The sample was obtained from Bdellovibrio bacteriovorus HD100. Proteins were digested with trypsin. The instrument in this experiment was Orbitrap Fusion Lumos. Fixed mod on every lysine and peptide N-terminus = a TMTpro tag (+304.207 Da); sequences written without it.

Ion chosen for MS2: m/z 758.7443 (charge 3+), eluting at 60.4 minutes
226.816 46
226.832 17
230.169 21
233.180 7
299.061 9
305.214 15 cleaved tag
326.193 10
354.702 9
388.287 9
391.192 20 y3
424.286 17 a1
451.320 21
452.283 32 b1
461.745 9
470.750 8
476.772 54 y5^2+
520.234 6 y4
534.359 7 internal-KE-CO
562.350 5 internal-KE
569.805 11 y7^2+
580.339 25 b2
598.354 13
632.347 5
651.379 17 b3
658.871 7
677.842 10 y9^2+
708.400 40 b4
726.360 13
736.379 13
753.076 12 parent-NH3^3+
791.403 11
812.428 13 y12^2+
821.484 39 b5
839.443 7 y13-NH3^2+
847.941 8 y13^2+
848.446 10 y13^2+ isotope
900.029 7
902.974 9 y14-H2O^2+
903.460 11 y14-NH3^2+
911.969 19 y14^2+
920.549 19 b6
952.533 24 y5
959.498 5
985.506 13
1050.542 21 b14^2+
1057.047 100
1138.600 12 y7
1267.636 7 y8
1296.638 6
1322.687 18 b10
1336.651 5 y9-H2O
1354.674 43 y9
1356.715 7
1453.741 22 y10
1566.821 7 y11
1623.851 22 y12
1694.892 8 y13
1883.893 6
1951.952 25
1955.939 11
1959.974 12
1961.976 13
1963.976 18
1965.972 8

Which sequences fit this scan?
FQAGLVSEADKESER
Est. probability: 0.99
Not ruled out: n/a

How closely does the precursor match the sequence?
That is an error of -1.7 ppm, since the calculated m/z is 758.7456.

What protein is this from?
Inositol-1-monophosphatase (suhB, Q6MI40), residues 42 to 56.